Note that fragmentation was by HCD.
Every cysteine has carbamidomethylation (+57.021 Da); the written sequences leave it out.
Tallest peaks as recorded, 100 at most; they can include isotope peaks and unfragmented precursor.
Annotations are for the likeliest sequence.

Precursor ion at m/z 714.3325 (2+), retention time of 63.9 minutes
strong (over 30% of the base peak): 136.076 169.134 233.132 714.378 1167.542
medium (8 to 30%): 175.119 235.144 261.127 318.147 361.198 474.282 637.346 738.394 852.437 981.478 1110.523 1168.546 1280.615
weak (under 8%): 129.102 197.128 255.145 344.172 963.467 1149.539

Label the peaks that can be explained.
* 136.076 = imm(Y)
* 175.119 = y1
* 197.128 = b2-CH4SO
* 233.132 = a2
* 261.127 = b2
* 318.147 = b3
* 344.172 = y2-NH3
* 361.198 = y2
* 474.282 = y3
* 637.346 = y4
* 738.394 = y5
* 852.437 = y6
* 963.467 = y7-H2O
* 981.478 = y7
* 1110.523 = y8
* 1149.539 = y9-H2O
* 1167.542 = y9
* 1168.546 = y9 13C
* 1280.615 = y10

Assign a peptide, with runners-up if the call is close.
M[Oxidation]LGEENTYLWR
Certainty: 99%

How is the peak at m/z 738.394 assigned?
m/z 738.394 is due to y5, that is, the last 5 residues (TYLWR), charge 1+.

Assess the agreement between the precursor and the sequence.
The computed m/z is 714.3348; the error is therefore -3.3 ppm.

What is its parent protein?
Solute carrier family 25 member 3 (SLC25A3, Q00325), residues 151 to 161.